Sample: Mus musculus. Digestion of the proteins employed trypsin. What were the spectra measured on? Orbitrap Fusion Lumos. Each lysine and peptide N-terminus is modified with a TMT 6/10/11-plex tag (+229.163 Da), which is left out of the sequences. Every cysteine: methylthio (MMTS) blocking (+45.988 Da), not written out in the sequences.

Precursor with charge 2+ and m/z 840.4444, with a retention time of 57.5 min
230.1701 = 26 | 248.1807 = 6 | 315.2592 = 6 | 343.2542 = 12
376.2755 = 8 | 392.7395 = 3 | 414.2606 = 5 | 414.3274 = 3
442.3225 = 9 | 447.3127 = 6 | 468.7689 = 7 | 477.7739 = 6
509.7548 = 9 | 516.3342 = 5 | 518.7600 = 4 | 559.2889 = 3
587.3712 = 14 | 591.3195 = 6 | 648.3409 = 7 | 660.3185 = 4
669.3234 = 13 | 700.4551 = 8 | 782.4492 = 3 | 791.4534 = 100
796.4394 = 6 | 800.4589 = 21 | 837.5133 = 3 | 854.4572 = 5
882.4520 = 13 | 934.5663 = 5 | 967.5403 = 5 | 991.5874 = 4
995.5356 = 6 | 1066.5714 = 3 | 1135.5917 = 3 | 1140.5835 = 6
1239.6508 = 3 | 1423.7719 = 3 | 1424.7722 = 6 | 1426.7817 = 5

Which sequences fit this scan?
* LVCGPHIAS[Phospho]AK, probability 99%

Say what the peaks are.
791.4534 prec-H3PO4++
230.1701 intact tag
587.3712 y4-H3PO4+
669.3234 y10++
882.4520 b6+
343.2542 b1+
442.3225 b2+
376.2755 y1+
700.4551 y5-H3PO4+
648.3409 b4+
591.3195 b3+
1140.5835 y9-H3PO4+
447.3127 y2+
995.5356 b7+
315.2592 a1+
967.5403 a7+
854.4572 a6+
516.3342 y3-H3PO4+
934.5663 y7-H3PO4+
660.3185 y10-H2O++
991.5874 y8-H3PO4+
1135.5917 b9-H3PO4+
1066.5714 b8+
1239.6508 y10-H3PO4+
414.3274 a2+
837.5133 y6-H3PO4+